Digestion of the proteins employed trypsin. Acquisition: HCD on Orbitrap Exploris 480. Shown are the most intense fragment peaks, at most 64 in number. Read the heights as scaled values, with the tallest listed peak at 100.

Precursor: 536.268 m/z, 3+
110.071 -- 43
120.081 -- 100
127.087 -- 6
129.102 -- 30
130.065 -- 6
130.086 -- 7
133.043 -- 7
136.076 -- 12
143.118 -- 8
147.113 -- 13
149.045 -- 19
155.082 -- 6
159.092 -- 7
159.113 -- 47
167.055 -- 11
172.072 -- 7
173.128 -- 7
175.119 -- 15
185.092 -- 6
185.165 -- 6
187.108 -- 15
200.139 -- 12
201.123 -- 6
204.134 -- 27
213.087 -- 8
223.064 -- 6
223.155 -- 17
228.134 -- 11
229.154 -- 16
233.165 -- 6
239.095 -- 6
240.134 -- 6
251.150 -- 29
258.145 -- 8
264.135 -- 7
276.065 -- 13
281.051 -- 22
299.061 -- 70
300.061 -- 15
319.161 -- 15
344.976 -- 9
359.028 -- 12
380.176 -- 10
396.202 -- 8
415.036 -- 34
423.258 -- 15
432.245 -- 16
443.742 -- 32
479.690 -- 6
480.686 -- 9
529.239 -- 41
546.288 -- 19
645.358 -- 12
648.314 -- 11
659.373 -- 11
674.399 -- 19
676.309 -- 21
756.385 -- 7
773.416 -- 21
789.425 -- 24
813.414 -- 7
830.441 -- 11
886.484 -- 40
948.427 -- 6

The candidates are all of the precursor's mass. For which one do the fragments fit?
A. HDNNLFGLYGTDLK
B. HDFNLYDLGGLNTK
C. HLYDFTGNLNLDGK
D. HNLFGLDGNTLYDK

Candidate C, HLYDFTGNLNLDGK. Matched b and y ions stand at 1 for A, 1 for B, 12 for C and 1 for D.

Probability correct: 99%
Assignments: H immonium at 110.071, F immonium at 120.081, y1-H2O at 129.102, y1-NH3 at 130.086, Y immonium at 136.076, y1 at 147.113, internal GN at 172.072, y2-NH3 at 187.108, internal NL-CO at 200.139, y2 at 204.134, a2 at 223.155, internal NL at 228.134, b2 at 251.150, y3 at 319.161, b6-H2O²⁺ at 380.176, b3-H2O at 396.202, y4 at 432.245, b4 at 529.239, y5 at 546.288, a5 at 648.314, y6 at 659.373, b5 at 676.309, y7-NH3 at 756.385, y7 at 773.416, y8-NH3 at 813.414, y8 at 830.441, b8 at 948.427